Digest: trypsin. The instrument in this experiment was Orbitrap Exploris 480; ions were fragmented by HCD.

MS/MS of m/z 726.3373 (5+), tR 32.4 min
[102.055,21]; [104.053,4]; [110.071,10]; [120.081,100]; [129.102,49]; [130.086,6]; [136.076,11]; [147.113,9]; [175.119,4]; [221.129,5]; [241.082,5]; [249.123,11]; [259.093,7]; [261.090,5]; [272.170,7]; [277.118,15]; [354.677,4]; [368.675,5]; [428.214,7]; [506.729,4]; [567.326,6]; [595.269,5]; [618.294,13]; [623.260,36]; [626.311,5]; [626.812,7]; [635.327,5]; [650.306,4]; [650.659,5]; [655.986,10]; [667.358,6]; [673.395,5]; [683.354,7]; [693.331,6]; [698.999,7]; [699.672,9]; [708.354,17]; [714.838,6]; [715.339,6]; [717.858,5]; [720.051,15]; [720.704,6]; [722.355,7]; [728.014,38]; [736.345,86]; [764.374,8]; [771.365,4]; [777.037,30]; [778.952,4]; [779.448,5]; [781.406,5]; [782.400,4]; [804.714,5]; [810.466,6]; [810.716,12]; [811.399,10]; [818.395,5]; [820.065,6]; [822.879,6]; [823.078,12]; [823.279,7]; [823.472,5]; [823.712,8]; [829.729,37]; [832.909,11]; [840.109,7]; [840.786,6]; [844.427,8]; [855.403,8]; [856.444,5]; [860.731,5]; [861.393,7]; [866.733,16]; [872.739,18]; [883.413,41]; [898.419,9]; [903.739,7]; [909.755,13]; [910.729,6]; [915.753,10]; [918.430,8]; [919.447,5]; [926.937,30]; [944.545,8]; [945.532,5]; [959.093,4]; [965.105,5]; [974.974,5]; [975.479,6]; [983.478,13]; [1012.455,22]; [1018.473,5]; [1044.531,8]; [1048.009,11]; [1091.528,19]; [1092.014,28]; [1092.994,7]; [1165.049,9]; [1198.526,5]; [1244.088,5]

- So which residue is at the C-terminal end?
  The residue is lysine (K).

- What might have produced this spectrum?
  DRMGYLFEEGTFSEIGMHVRHNCHNFGMGKK - near certain, 99%

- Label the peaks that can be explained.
  immonium E: 102.055
immonium M: 104.053
immonium H: 110.071
immonium F: 120.081
y1-H2O: 129.102
y1-NH3: 130.086
immonium Y: 136.076
y1: 147.113
int(TF-CO): 221.129
int(EE-H2O): 241.082
int(TF): 249.123
int(EE): 259.093
int(FE): 277.118
b6^2: 368.675
b8^2: 506.729
a5: 595.269
y16^3: 618.294
b5: 623.260
y17^3: 655.986
y6: 667.358
y18^3: 698.999
a6: 708.354
y12^2: 714.838
y12^2 isotope: 715.339
y19^3: 728.014
b6: 736.345
y13^2: 764.374
y20^3: 777.037
y7: 781.406
y21^3: 810.716
y22^3: 829.729
y14^2: 832.909
y23^3: 872.739
b7: 883.413
y15^2: 898.419
y24^3: 915.753
y16-NH3^2: 918.430
y16^2: 926.937
y17-NH3^2: 974.974
y17-NH3^2 isotope: 975.479
y17^2: 983.478
b8: 1012.455
y18^2: 1048.009
y19^2: 1091.528
y20^2: 1165.049
b10: 1198.526
y22^2: 1244.088